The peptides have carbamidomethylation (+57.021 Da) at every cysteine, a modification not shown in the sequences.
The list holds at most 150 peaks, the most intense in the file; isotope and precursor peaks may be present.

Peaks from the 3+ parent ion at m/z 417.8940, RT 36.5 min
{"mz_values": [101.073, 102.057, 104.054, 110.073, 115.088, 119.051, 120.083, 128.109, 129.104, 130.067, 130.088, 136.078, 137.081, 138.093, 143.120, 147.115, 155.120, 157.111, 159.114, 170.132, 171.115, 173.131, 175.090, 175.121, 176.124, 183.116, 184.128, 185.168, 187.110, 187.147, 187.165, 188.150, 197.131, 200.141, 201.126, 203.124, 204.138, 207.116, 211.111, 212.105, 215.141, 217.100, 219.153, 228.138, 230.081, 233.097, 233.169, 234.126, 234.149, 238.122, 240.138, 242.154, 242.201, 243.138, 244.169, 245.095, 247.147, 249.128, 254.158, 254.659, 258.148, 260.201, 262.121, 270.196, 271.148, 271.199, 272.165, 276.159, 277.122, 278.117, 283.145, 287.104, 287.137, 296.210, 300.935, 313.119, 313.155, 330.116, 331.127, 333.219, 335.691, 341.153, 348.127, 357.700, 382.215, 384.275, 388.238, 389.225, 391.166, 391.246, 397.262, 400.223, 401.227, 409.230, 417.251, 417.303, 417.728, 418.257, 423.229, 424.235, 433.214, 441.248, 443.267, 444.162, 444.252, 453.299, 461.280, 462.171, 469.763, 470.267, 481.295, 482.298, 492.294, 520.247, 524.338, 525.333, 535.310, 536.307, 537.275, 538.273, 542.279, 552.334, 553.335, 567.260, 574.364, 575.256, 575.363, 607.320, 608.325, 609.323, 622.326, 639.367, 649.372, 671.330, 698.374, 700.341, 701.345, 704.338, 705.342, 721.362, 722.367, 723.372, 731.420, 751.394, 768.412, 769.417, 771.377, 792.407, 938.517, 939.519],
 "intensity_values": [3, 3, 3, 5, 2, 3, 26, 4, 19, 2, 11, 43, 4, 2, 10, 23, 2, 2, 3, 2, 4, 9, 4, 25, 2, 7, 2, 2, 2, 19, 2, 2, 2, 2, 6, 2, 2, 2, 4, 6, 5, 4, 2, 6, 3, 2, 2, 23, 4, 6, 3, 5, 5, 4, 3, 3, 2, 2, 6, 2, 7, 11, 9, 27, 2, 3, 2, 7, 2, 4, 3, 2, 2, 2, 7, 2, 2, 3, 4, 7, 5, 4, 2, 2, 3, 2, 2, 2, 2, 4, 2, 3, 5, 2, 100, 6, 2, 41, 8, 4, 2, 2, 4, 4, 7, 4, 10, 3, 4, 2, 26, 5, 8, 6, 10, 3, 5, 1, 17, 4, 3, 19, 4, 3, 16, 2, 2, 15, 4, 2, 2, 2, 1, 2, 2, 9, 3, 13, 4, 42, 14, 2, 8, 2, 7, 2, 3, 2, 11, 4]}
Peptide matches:
* RLPNAYNFEK	99%
Formula: C57H86N16O16
Calculated monoisotopic mass: 1250.6408 Da
Precursor error: +15.5 ppm
Share of listed intensity explained: 33%
Organism: Carnobacterium divergens
Order not fixed by the main ion series: R1-L2
Assigned peaks:
ion	m/z
imm(E)	102.057
imm(F)	120.083
y1-H2O	129.104
y1-NH3	130.088
imm(Y)	136.078
imm(Y) 13C	137.081
y1	147.115
b3-H2O^2+	175.121
b3^2+	184.128
a2	242.201
y2-H2O	258.148
b2	270.196
b2 13C	271.199
y2	276.159
int. PNA	283.145
int. NFE	391.166
y3	423.229
y3 13C	424.235
a4	453.299
b4	481.295
b4 13C	482.298
y4-NH3	520.247
a5	524.338
b5-NH3	535.310
y4	537.275
b5	552.334
b5 13C	553.335
b6-NH3	698.374
y5	700.341
y5 13C	701.345
y6	771.377
Apparently also in the isolation window: VTIGIENQHIK (3+), giving b2 201.126, y2 260.201, y3 397.262, y5 639.367, y6 768.412, y8 938.517

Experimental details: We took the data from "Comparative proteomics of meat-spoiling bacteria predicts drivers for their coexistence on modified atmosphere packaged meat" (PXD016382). Experimental condition: material: bacterial cells; medium: meat simulation medium; time: exponential growth phase. Protein cleavage by trypsin. The spectra come from Q Exactive HF-X, and fragmentation was by HCD.